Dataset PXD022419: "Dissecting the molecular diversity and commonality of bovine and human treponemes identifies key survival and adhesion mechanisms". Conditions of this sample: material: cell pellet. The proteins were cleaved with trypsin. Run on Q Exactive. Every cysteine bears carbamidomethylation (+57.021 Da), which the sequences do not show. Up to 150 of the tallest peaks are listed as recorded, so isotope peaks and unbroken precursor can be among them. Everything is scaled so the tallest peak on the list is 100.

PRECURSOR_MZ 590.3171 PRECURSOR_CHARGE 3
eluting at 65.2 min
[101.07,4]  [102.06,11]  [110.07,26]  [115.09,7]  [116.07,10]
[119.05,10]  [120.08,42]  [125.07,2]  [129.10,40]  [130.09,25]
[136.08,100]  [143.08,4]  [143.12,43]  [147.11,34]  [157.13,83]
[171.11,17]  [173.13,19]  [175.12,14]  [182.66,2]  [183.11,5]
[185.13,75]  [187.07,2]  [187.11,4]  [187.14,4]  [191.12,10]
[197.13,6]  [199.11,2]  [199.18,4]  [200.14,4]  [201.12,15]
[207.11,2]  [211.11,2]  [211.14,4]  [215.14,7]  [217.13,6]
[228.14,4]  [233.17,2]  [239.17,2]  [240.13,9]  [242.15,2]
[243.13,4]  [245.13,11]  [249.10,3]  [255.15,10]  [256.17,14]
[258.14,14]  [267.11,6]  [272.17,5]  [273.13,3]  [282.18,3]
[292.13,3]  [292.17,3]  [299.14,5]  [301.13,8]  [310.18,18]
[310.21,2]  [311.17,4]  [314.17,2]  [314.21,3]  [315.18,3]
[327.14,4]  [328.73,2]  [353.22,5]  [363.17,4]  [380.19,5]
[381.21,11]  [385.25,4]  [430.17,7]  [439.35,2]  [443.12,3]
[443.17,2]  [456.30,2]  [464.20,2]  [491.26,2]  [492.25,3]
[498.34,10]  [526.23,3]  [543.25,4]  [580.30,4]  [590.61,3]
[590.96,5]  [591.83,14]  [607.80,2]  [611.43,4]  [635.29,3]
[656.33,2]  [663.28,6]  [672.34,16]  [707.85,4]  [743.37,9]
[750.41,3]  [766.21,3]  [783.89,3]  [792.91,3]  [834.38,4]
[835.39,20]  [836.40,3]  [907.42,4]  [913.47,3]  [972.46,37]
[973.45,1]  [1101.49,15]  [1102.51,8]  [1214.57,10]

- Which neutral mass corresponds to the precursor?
  1767.929 Da, from (m/z − 1.00728) × 3.

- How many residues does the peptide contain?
  It contains 15 residues.

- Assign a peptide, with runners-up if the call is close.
  LAAVSLLEHYYQAYK - 0.99

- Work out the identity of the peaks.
  101.07 = Q immonium; 102.06 = E immonium; 110.07 = H immonium; 115.09 = int(AA-CO); 129.10 = y1-H2O; 130.09 = y1-NH3; 136.08 = Y immonium; 143.08 = int(AA); 143.12 = int(AV-CO); 147.11 = y1; 157.13 = a2; 171.11 = int(AV); 173.13 = int(SL-CO); 183.11 = int(SL-H2O); 185.13 = b2; 187.11 = int(VS); 201.12 = int(SL); 215.14 = int(LE-CO); 240.13 = int(AVS-H2O); 242.15 = int(AAV); 243.13 = int(LE); 249.10 = int(EH-H2O); 256.17 = b3; 258.14 = int(AVS); 267.11 = int(EH); 273.13 = int(HY-CO); 292.17 = y2-H2O; 299.14 = int(YY-CO); 301.13 = int(HY); 310.18 = y2; 314.21 = int(SLL); 327.14 = int(YY); 363.17 = int(YQA); 380.19 = int(LEH); 381.21 = y3; 430.17 = int(EHY); 491.26 = y4-H2O; 492.25 = y4-NH3; 526.23 = int(YYQA); 543.25 = int(LEHY); 607.80 = y9(2+); 672.34 = y5; 707.85 = y11(2+); 783.89 = y13-H2O(2+); 792.91 = y13(2+); 835.39 = y6; 836.40 = y6 M+1; 972.46 = y7; 973.45 = y7 M+1; 1101.49 = y8; 1214.57 = y9